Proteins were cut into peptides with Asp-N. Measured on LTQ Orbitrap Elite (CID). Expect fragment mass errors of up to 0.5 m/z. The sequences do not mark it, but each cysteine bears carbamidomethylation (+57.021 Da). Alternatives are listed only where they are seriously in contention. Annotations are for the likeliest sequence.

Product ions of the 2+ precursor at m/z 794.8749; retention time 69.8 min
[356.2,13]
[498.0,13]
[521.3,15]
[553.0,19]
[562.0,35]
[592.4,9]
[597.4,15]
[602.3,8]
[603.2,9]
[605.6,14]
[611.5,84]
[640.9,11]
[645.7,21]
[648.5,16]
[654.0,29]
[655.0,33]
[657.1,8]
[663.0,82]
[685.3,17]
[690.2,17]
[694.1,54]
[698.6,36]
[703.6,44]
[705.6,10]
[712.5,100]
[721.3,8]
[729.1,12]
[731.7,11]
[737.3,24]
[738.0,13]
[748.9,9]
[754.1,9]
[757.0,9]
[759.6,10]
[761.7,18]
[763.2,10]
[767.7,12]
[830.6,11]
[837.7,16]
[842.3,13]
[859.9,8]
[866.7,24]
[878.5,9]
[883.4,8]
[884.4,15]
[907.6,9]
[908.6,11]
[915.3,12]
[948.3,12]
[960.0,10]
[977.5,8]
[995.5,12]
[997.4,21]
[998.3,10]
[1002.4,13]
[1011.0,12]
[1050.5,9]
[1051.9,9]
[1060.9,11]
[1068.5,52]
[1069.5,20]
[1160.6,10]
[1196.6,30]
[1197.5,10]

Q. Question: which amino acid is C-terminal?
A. The residue is phenylalanine (F).

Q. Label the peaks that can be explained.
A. 521.3 -> y4, 592.4 -> y5, 705.6 -> y6, 1160.6 -> y10, 694.1 -> y12²⁺, 884.4 -> b8, 997.4 -> b9, 1068.5 -> b10, 1196.6 -> b11, 663.0 -> b12²⁺, 712.5 -> b13²⁺, 1050.5 -> b10-H2O, 998.3 -> b9 13C, 1069.5 -> b10 13C, 1197.5 -> b11 13C

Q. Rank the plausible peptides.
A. DSPESACHLAKQVF (99%)